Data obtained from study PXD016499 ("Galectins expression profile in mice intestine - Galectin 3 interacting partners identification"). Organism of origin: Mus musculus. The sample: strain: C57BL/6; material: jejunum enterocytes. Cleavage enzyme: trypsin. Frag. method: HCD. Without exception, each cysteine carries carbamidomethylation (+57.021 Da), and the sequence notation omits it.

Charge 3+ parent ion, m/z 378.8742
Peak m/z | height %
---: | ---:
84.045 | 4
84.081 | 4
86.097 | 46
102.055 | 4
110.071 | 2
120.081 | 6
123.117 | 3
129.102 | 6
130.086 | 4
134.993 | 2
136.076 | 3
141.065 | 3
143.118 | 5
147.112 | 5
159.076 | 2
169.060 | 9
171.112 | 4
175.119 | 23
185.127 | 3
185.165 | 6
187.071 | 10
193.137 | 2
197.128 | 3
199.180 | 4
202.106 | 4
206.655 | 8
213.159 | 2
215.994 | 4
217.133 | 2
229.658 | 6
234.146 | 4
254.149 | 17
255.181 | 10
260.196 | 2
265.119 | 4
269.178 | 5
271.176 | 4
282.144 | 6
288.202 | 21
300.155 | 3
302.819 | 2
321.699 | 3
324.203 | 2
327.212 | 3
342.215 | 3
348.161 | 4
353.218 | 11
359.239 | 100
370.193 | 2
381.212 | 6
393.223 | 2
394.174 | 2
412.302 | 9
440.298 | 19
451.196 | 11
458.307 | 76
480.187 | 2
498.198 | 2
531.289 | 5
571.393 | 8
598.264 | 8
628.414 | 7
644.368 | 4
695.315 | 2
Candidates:
1) LRGLPFGCSK, 99%
Mods: only the fixed ones; Intensity explained: 25%; Backbone bonds with an ion: 7 of 9; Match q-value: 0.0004; Observed mass: 1133.601 Da; Order not shown by the fragments: L1-G3
Matched peaks: 147.112 = y1 | 234.146 = y2 | 394.174 = y3 | 451.196 = y4 | 598.264 = y5 | 695.315 = y6 | 348.161 = y6 2+ | 327.212 = b3 | 440.298 = b4 | 269.178 = b5 2+ | 129.102 = y1-H2O | 130.086 = y1-NH3 | 412.302 = a4 | 84.081 = imm. K-NH3 | 86.097 = imm. L/I | 120.081 = imm. F